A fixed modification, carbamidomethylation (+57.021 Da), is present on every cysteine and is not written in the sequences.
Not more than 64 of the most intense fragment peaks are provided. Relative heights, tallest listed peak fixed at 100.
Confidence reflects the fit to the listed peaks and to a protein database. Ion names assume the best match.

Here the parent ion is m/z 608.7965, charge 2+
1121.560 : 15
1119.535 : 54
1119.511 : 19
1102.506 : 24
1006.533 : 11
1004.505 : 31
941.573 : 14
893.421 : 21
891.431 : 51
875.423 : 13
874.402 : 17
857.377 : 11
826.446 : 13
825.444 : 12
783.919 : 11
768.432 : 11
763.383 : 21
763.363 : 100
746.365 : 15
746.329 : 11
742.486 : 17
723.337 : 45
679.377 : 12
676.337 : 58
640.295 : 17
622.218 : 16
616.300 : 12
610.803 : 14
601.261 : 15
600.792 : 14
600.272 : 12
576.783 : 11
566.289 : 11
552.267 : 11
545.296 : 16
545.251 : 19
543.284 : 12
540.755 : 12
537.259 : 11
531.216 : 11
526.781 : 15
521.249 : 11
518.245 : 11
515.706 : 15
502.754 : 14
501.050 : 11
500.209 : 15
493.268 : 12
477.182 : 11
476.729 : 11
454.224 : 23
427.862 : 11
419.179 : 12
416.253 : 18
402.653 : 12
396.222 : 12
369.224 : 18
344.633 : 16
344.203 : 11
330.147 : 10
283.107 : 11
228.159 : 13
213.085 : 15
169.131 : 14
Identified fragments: 416.253 [y3], 545.296 [y4], 676.337 [y5], 763.383 [y6], 891.431 [y7], 1004.505 [y8], 502.754 [y8^2], 1119.535 [y9], 213.085 [b2], 454.224 [b4], 746.329 [y6-NH3], 874.402 [y7-NH3], 1102.506 [y9-NH3], 600.272 [precursor-NH3^2]
Rank 1: PDLQSMEQIR (very strong)
Mods: none
Chemical formula: C50H85N15O18S
Theoretical neutral mass: 1215.5918 Da
Precursor error: -10.9 ppm
Explained intensity: 32%
Backbone bonds with an ion: 7 of 9
Peptide ends: one end was not made by the enzyme
Order not fixed by the main ion series: Q8-R10

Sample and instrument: Proteins were digested with trypsin. MS/MS acquired on timsTOF Pro.